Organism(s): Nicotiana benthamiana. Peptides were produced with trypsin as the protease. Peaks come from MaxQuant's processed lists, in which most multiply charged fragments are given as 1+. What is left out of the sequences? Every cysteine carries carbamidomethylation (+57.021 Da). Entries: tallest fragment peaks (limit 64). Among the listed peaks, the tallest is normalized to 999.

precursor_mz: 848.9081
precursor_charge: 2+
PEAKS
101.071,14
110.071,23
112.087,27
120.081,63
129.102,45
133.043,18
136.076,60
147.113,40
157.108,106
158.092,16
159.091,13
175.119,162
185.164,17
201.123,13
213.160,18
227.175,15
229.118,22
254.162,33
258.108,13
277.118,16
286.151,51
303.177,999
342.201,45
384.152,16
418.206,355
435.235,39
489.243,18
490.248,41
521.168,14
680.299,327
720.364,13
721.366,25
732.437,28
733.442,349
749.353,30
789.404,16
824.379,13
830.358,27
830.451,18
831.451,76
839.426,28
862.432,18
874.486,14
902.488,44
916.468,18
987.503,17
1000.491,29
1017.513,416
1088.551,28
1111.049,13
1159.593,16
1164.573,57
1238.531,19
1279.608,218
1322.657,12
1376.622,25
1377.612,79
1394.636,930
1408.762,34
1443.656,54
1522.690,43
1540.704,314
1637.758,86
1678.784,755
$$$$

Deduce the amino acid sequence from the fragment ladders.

The precursor m/z of 848.9081 at charge 2+ translates to a neutral mass of 1695.802 Da.

From a start of water plus a proton (19.018), the y ions read from the C-terminal end:
y1 175.119: +156.101 = R
y2 303.177: +128.058 = Q
y3 418.206: +115.029 = D
y5 680.299: +262.093 = a gap that may be D + F, or M + M (this step gives no order)
y ion 1443.656: +763.357 = residues not identified by this step
y ion 1540.704: +97.048 = P
What remains between the final y ion and the whole peptide (MH+)? 156.10 = R

b ladder as read from the N-terminus, with a proton (1.007) as the base:
b2 254.162: +253.155 = a gap that may be P + R (this step gives no order)
b ion 789.404: +535.242 = residues not identified by this step
b ion 902.488: +113.084 = L/I
b ion 1017.513: +115.025 = D
b ion 1164.573: +147.060 = F
b ion 1279.608: +115.035 = D
b ion 1394.636: +115.028 = D
b ion 1522.690: +128.054 = Q
The whole peptide (MH+ - H2O) lies 156.11 above the last b ion, matching R

Combined: RP[gap 535.242]LDFDDQR. These steps give only the mass of each gap. Mass does not tell L from I, so L stands for either.

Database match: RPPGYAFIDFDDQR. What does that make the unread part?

PGYAF accounts for the 535.242 gap (calc. 535.243).
Its calculated mass is 1695.801 Da, and the precursor gives 1695.802.

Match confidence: 98%
Peak labels: 101.07 (immonium Q) | 112.09 (immonium R-NH3) | 120.08 (immonium F) | 136.08 (immonium Y) | 157.11 (y1-H2O) | 158.09 (y1-NH3) | 175.12 (y1) | 201.12 (internal ID-CO) | 229.12 (internal ID) | 254.16 (b2) | 286.15 (y2-NH3) | 303.18 (y2) | 418.21 (y3) | 680.30 (y5) | 789.40 (b7) | 902.49 (b8) | 1000.49 (b9-NH3) | 1017.51 (b9) | 1164.57 (b10) | 1279.61 (b11) | 1376.62 (b12-H2O) | 1377.61 (b12-NH3) | 1394.64 (b12) | 1443.66 (y12) | 1522.69 (b13) | 1540.70 (y13)